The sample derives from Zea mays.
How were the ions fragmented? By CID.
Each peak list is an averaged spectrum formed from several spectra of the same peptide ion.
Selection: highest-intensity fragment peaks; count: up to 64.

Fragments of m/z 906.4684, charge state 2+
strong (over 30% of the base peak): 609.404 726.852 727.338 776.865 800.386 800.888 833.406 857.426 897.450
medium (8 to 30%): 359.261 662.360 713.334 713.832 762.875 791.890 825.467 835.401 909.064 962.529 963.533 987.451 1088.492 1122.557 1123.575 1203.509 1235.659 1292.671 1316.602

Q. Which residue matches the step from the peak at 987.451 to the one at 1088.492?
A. A residue mass of 101.048, that of threonine (T), matches the observed gap of 101.041.

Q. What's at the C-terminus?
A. K, lysine.

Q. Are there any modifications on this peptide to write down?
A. Yes, the following: carbamidomethylation on C4 and carbamidomethylation on C7.

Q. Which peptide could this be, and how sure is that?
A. VLFC[+57.0215]GLC[+57.0215]HTDLHVIK
Confidence in the match: 99%
Runners-up: none in contention

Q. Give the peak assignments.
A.
m/z 359.26: y3
m/z 609.40: y5
m/z 726.85: y12^2+
m/z 727.34: b12^2+
m/z 776.87: b13^2+
m/z 800.39: y13^2+
m/z 800.89: y13^2+ isotope
m/z 825.47: y7
m/z 833.41: b14^2+
m/z 897.45: p-H2O^2+
m/z 962.53: y8
m/z 963.53: y8 isotope
m/z 987.45: b8
m/z 1088.49: b9
m/z 1122.56: y9
m/z 1123.58: y9 isotope
m/z 1203.51: b10
m/z 1235.66: y10
m/z 1292.67: y11
m/z 1316.60: b11

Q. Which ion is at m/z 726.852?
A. The peak at m/z 726.852 belongs to y12^2+, i.e. the last 12 residues (CGLCHTDLHVIK), charge 2+.

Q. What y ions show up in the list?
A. y3, y5, y7, y8, y9, y10, y11, y12 and y13.